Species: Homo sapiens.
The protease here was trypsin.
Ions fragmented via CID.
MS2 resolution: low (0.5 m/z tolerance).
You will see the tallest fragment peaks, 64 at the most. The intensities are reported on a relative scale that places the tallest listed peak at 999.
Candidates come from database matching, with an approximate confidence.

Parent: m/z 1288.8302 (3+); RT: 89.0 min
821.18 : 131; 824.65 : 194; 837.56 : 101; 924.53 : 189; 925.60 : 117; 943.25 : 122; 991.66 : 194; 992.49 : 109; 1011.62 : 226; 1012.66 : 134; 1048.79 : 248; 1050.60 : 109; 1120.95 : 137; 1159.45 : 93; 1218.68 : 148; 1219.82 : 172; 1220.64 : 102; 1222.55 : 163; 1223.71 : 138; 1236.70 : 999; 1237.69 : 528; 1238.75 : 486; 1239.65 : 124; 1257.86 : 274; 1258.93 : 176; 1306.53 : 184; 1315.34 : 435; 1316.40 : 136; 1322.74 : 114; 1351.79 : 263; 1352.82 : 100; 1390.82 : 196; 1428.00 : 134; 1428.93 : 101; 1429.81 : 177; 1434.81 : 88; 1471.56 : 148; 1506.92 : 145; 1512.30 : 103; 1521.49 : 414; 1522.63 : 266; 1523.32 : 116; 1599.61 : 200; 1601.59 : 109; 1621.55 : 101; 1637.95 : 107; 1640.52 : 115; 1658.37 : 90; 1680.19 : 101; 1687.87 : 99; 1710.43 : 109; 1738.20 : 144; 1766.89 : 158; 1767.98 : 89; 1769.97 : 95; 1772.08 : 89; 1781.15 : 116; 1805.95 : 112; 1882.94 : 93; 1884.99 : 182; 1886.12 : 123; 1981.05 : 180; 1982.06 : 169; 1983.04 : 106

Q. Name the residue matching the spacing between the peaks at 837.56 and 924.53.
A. That is a gap of 86.97, so it matches serine (S) (residue mass 87.03).

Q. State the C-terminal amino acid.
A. Residue: lysine (K).

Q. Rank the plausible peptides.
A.
#1 DC[Carbamidomethyl]DGGYRPSPLGDSC[Carbamidomethyl]EDVDEC[Carbamidomethyl]EDPQSSC[Propionamide]LGGEC[Carbamidomethyl]K - good

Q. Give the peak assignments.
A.
821.18	y14^2
824.65	b7
837.56	y7
924.53	y8
925.60	y8 iso1
943.25	y16^2
1011.62	y9
1012.66	y9 iso1
1048.79	b19^2
1218.68	b11
1236.70	y11
1237.69	y11 iso1
1257.86	b22^2
1315.34	b23^2
1351.79	y12
1352.82	y12 iso1
1390.82	b13
1428.00	b25^2
1521.49	y27^2
1599.61	y28^2
1637.95	b15
1658.37	b29^2
1766.89	b16
1767.98	b16 iso1
1769.97	y15
1884.99	y16
1886.12	y16 iso1
1981.05	b18
1982.06	b18 iso1

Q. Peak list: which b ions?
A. b7, b11, b13, b15, b16, b18, b19, b22, b23, b25 and b29.

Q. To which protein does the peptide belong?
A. Latent-transforming growth factor beta-binding protein 2 (LTBP2, Q14767), residues 1119 to 1152.

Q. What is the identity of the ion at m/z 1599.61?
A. For m/z 1599.61, the assignment is y28^2: the last 28 residues (RPSPLGDSCEDVDECEDPQSSCLGGECK), charge 2+.